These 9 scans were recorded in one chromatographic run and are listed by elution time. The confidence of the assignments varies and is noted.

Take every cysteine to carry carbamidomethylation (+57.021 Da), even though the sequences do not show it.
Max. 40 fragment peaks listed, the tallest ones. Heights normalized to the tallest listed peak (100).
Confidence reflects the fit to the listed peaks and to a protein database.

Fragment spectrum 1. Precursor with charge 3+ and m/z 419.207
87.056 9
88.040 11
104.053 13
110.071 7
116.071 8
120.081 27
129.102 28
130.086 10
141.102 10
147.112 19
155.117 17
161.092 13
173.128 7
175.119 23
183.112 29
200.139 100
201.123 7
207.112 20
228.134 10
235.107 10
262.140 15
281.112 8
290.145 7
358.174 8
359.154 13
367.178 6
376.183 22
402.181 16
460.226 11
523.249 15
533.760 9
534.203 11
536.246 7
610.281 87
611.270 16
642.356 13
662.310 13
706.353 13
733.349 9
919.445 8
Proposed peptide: DLSRFNFDNK
ID confidence: favoured
Observed mass: 1254.599 Da
Identified fragments: 129.102 (y1-H2O); 120.081 (immonium F); 376.183 (y3); 147.112 (y1); 523.249 (y4); 359.154 (y3-NH3); 88.040 (a1); 130.086 (y1-NH3); 87.056 (immonium N); 733.349 (b6); 358.174 (y3-H2O); 201.123 (a2); 367.178 (b6++)

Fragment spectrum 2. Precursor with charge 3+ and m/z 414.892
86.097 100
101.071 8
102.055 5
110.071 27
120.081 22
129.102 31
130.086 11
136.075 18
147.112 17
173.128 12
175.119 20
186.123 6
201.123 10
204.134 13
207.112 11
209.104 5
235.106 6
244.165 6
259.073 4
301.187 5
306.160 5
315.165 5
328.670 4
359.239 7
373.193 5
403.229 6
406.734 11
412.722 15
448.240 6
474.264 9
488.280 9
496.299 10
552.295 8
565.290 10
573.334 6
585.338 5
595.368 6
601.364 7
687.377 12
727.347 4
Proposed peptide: unassigned
Observed mass: 1241.654 Da

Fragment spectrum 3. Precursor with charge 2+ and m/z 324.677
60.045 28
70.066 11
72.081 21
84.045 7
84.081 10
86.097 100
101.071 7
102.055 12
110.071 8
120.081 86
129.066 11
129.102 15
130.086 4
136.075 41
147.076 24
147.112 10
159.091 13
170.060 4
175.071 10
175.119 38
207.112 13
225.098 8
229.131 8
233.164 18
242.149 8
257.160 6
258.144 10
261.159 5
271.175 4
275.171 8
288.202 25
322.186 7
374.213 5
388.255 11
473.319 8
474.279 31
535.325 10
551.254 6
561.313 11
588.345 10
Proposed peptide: SSGGRGK
ID confidence: uncertain
Observed mass: 647.339 Da
Identified fragments: 474.279 (y5); 60.045 (a1); 147.076 (a2); 129.102 (y1-H2O); 561.313 (y6); 175.071 (b2); 147.112 (y1); 84.081 (immonium K-NH3); 229.131 (y5-NH3++); 130.086 (y1-NH3)

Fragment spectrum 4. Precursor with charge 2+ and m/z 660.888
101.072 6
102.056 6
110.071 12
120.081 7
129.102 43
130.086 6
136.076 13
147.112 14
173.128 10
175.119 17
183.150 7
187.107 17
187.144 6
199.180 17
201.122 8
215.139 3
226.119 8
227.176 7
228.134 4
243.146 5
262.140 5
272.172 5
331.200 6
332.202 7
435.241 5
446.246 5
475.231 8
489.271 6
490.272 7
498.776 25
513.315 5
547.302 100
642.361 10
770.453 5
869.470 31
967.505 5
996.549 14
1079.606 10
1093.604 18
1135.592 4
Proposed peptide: no peptide assigned
Observed mass: 1319.761 Da

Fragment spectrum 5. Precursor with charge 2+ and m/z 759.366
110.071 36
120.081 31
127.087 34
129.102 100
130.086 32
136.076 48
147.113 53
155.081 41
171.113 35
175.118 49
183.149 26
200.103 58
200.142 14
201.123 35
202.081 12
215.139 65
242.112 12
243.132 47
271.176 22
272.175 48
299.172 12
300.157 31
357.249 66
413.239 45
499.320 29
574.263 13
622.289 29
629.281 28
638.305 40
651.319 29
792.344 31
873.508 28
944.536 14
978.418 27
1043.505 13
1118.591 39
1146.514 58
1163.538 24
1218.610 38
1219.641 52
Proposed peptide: no reliable match
Observed mass: 1516.717 Da

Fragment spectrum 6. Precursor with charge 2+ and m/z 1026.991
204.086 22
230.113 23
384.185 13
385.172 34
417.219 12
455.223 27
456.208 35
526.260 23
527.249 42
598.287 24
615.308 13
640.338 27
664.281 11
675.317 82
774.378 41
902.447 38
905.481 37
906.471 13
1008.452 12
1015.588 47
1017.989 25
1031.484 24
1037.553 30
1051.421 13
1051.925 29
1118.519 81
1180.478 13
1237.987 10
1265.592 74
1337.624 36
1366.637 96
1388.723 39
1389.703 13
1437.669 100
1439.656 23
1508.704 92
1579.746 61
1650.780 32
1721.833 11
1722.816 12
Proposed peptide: no reliable match
Observed mass: 2051.967 Da
Some peaks fit a peptide that may have been co-isolated: QTTAAAAATFSEQVGGGSGGAGR, 2+, precursor 1026.49. Ions: 230.113 (b2); 417.219 (y5); 615.308 (b7); 675.317 (y9); 902.447 (y11); 1031.484 (y12); 1118.519 (y13); 1265.592 (y14); 1366.637 (y15); 1437.669 (y16); 1508.704 (y17); 1579.746 (y18); 1650.780 (y19)

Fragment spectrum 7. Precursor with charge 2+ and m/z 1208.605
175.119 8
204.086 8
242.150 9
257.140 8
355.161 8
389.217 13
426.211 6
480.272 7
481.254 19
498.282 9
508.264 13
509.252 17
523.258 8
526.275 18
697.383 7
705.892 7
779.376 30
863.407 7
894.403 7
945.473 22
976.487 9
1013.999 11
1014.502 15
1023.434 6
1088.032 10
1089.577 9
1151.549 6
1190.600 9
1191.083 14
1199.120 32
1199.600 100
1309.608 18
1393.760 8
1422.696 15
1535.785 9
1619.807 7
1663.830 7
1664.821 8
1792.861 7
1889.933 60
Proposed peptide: no reliable match
Observed mass: 2415.195 Da
Some peaks fit a peptide that may have been co-isolated: QLFHPEQLITGKEDAANNYAR, 2+, precursor 1208.11. Ions: 175.119 (y1); 242.150 (b2); 389.217 (b3); 526.275 (b4); 779.376 (y7); 894.403 (y8); 1151.549 (y10); 1309.608 (y12); 1422.696 (y13); 1535.785 (y14); 1663.830 (y15); 1889.933 (y17)

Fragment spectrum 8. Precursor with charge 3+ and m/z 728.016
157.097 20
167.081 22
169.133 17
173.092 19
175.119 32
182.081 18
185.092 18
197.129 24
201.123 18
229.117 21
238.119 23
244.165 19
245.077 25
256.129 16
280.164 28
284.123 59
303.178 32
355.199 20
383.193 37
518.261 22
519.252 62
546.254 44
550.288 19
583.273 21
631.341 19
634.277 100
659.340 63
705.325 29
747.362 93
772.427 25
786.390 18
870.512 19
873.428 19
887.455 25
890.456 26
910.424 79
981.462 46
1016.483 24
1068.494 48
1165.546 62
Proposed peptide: not identified
Observed mass: 2181.026 Da

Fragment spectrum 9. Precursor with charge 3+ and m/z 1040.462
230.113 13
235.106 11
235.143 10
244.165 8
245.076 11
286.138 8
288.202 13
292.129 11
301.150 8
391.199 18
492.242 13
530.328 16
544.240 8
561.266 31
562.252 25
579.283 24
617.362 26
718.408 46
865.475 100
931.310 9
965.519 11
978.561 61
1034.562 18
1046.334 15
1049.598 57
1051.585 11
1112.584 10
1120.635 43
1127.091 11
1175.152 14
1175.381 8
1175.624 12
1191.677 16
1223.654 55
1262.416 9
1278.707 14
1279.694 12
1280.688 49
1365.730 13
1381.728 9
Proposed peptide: none found
Observed mass: 3118.364 Da

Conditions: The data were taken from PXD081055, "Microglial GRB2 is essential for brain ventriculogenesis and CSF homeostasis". Sampled organism(s): Mus musculus. Sample details: material: whole brain; genotype: microglia-specific Grb2 knockout (Cx3cr1-Cre Grb2 fl/fl); health: hydrocephalus. For digestion, trypsin was used. Fragmentation was carried out by HCD, with Q Exactive Plus as the instrument.